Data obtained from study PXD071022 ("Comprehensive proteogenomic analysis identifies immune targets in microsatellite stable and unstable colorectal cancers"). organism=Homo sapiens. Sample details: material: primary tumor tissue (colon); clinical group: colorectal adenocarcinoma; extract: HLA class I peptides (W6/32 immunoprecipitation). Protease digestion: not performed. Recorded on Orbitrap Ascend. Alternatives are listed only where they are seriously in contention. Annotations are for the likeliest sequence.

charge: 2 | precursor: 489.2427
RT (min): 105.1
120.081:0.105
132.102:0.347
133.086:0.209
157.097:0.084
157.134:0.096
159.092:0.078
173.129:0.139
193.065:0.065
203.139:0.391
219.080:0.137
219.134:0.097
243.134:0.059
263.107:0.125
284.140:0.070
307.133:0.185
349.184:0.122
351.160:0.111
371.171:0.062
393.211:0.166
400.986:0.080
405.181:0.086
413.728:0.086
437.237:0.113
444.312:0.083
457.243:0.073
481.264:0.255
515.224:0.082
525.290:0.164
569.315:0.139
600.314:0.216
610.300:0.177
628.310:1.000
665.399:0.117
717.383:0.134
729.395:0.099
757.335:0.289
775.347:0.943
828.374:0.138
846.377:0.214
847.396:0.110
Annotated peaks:
- 628.31: b6
- 775.35: b7
- 203.14: y2
- 132.10: y1
- 757.34: b7-H2O
- 600.31: a6
- 846.38: b8
- 610.30: b6-H2O
- 828.37: b8-H2O
- 219.08: M(+15.99)A internal
- 729.40: y7-CH4SO
- 405.18: SGLM(+15.99) internal
- 157.10: a2
- 515.22: b5
- 159.09: imm W
- 457.24: prec-CH4SO^2+
- 284.14: PW internal
- 371.17: b3
Assignment: SPWSGLM(+15.99)AL - low, 45%; else something else - low, 55%
Measured neutral mass: 976.471 Da